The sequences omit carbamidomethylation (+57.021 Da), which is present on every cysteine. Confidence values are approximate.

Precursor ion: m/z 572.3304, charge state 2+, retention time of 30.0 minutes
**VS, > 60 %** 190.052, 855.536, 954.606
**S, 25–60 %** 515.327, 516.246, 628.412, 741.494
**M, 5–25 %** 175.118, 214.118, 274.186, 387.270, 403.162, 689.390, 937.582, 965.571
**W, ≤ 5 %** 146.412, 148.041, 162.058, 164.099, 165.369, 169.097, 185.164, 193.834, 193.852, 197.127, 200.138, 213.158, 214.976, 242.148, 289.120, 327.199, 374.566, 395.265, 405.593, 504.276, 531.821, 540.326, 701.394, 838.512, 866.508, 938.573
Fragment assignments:
| m/z | ion |
|---|---|
| 190.052 | b1 |
| 954.606 | y8 |
| 855.536 | y7 |
| 628.412 | y5 |
| 741.494 | y6 |
| 515.327 | y4 |
| 516.246 | b4 |
| 175.118 | y1 |
| 387.270 | y3 |
| 403.162 | b3 |
| 214.118 | internal-VN |
| 274.186 | y2 |
| 937.582 | y8-17 |
| 289.120 | b2 |
| 838.512 | y7-17 |
| 540.326 | precursor-64^2+ |
| 162.058 | a1 |
| 327.199 | internal-VNL |
| 213.158 | internal-IV |
| 242.148 | internal-LQ |
| 185.164 | internal-IV-28 |
Ranking:
1. (+42.01)-M(+15.99)VNLLQIVR, 99%
Formula: C50H90N14O14S; Precursor mass error: -1.7 ppm; Source protein: NADH dehydrogenase [ubiquinone] 1 beta subcomplex subunit 1 (NDUFB1, O75438); Location: 1-9; Order not fixed by the main ion series: none

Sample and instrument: Taxon: Homo sapiens. A COFRADIC protocol is applied to enrich ubiquitinated peptides from a native human Jurkat cell lysate and map endogenous ubiquitination sites without tagged ubiquitin or remnant antibodies. A single lysate was processed and its COFRADIC fractions were analysed separately by LC-MS/MS. Protein amino groups acetylated, ubiquitin removed by USP2 catalytic core, freed lysine amines chemically tagged; ubiquitinated peptides isolated by COFRADIC fractionation; LC-MS/MS on Q Exactive. Sample details: run type: fraction series; strain: Jurkat; material: cell lysate; extract: ubiquitinated peptides (COFRADIC enrichment); method: Q Exactive. Enzyme: trypsin. Fragmentation method: HCD.